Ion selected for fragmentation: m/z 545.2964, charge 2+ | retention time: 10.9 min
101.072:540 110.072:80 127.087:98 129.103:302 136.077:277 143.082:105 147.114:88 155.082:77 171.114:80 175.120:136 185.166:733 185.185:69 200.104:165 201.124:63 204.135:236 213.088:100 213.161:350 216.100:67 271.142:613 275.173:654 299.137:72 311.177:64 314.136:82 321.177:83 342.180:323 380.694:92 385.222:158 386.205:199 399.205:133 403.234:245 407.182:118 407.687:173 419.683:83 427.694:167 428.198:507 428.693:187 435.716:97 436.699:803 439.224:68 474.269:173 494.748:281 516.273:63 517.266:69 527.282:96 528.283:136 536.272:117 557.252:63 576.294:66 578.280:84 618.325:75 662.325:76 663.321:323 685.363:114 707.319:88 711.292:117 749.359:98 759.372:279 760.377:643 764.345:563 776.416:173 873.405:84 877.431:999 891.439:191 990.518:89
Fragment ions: y_1 147.114 | y_3 321.177 | y_5 578.280 | y_6 707.319 | y_7 764.345 | y_8 877.431 | y_8^2 439.224 | y_9 990.518 | b_2 213.161 | y_1-H2O 129.103 | a_2 185.166 | imm(Q) 101.072
Peptide matches:
1. VILGEEQSSK, probability 99%
Theoretical neutral mass: 1088.5714 Da; Matched intensity: 29%; Protein: 4-hydroxy-3-methylbut-2-enyl diphosphate reductase (ispH, A0A8S0WGN4); Position in protein: 478-487

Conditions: Derived from Acididesulfobacillus acetoxydans. The digesting enzyme was trypsin. The mass spectrometer used was Orbitrap Exploris 480, with HCD as the fragmentation method.